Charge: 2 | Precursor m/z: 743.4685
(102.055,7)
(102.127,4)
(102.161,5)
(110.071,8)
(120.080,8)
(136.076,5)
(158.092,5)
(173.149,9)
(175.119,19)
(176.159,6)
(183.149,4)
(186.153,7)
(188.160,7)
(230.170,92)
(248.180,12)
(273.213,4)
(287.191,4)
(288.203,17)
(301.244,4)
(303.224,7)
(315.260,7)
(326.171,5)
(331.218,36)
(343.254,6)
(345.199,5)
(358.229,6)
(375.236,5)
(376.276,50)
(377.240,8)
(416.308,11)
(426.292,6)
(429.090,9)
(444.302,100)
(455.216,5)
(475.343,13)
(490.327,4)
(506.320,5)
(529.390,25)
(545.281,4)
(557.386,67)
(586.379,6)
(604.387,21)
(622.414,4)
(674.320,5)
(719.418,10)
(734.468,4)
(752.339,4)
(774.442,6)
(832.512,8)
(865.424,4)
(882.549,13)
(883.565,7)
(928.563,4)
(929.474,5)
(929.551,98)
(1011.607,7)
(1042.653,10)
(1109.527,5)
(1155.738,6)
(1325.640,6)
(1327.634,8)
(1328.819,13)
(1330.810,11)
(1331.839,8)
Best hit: (tmt)-TLIPLDEVK(tmt), probability 0.99
Formula: C63[13C]8H122N12[15N]2O19; Precursor mass error: +0.3 ppm; Matched intensity: 65%; Neutral mass: 1484.922 Da; Residues the ladder does not order: P4-L5
Annotation:
- 444.30: b2
- 929.55: y6
- 230.17: tag ion
- 557.39: b3
- 376.28: y1
- 331.22: b1
- 529.39: a3
- 604.39: y3
- 475.34: y2
- 882.55: b6
- 416.31: a2
- 719.42: y4
- 102.06: E immonium
- 303.22: a1
- 426.29: b2-H2O
- 586.38: y3-H2O
- 455.22: PLDE internal
- 326.17: PLD internal
- 734.47: precursor-H2O++

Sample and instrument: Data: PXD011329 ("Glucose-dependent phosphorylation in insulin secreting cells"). Material from Rattus norvegicus was analysed. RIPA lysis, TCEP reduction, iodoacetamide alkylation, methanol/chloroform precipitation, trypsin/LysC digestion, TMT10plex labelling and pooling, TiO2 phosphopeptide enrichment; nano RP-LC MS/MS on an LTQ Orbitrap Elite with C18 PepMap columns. Conditions of this sample: strain: INS-1E; material: cell lysate; medium: Krebs-Ringer bicarbonate HEPES buffer; multiplexed conditions: high glucose 16.7 mM and low glucose 2.5 mM at 5, 30 and 60 min. Cleavage enzyme: trypsin. Data were collected on LTQ Orbitrap Elite.